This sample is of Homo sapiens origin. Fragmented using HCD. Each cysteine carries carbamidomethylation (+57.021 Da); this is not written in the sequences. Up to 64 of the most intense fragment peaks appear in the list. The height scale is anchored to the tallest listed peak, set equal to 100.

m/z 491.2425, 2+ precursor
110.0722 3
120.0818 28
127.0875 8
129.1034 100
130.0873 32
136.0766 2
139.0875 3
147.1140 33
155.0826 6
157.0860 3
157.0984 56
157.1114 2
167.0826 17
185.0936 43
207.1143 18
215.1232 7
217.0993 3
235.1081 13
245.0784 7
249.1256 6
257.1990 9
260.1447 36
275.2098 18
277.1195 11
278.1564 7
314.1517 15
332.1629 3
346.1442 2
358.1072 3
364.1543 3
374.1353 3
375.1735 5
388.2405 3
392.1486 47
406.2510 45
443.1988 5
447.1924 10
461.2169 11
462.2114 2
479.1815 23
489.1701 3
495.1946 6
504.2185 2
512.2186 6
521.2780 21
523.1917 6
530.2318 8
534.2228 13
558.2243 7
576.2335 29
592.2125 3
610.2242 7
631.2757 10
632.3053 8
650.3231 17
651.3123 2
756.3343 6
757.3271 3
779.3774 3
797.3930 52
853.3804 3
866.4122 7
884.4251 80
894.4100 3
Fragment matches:
147.1140  y1
275.2098  y2
406.2510  y3
521.2780  y4
650.3231  y5
797.3930  y6
884.4251  y7
185.0936  b2
332.1629  b3
576.2335  b5
129.1034  y1-H2O
130.0873  y1-NH3
257.1990  y2-H2O
388.2405  y3-H2O
779.3774  y6-H2O
866.4122  y7-H2O
167.0826  b2-H2O
314.1517  b3-H2O
443.1988  b4-H2O
558.2243  b5-H2O
157.0984  a2
207.1143  int(SF-CO)
217.0993  int(SF-H2O)
235.1081  int(SF)
245.0784  int(ED)
249.1256  int(FE-CO)
260.1447  int(MK)
277.1195  int(FE)
346.1442  int(SFE-H2O)
364.1543  int(SFE)
374.1353  int(FED-H2O)
375.1735  int(DMK)
392.1486  int(FED)
479.1815  int(SFED)
504.2185  int(EDMK)
523.1917  int(FEDM)
120.0818  Imm-F
Possible identities:
1. PSFEDMKK	0.99
Chemical formula: C43H68N10O14S | Matched intensity: 84% | Backbone bonds with an ion: 7 of 7 | Protein match: Activin receptor type-1-like (ACVRL1, P37023) | Protein positions: 433-440 | Neutral mass: 980.470 Da | Order not shown by the fragments: none